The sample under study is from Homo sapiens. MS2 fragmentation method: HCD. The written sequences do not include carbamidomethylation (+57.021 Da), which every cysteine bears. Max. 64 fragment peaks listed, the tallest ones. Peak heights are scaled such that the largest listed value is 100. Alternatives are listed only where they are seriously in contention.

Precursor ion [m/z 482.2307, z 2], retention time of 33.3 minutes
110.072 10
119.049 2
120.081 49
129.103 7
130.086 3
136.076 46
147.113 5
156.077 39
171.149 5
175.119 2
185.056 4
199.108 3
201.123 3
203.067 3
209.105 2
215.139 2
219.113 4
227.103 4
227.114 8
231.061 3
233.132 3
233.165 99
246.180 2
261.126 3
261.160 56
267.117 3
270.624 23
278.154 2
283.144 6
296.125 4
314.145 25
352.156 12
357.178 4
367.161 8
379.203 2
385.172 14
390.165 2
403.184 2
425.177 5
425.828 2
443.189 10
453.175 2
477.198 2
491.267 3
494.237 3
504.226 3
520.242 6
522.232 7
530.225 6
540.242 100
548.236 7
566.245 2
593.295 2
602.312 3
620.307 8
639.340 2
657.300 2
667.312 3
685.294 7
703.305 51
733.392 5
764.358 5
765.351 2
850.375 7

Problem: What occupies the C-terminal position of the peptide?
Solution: It is histidine (H).

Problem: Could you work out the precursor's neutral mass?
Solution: A neutral mass of 962.447 Da follows from (m/z − 1.00728) × 2.

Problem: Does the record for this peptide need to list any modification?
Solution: No reportable modification.

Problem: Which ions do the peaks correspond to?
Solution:
m/z 156.077: y1 +H
m/z 227.114: y2 +A
m/z 314.145: y3 +S
m/z 443.189: y4 +E
m/z 540.242: y5 +P
m/z 270.624: y5++
m/z 703.305: y6 +Y
m/z 352.156: y6++
m/z 850.375: y7 +F
m/z 261.160: b2 +LF
m/z 209.105: y2-H2O
m/z 425.177: y4-H2O
m/z 522.232: y5-H2O
m/z 685.294: y6-H2O
m/z 233.165: a2
m/z 199.108: PE-CO internal
m/z 227.103: PE internal
m/z 261.126: YP internal
m/z 385.172: PESA internal
m/z 390.165: YPE internal
m/z 477.198: YPES internal
m/z 110.072: imm H
m/z 120.081: imm F
m/z 136.076: imm Y

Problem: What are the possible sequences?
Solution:
  LFYPESAH, probability 0.99

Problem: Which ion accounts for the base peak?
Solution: mz=540.242; ion=y5; description=the last 5 residues (PESAH), charge 1+

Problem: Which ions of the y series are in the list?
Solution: y1, y2, y3, y4, y5, y6 and y7.

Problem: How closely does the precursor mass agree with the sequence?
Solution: The calculated m/z comes out at 482.2322, for an error of -3.0 ppm.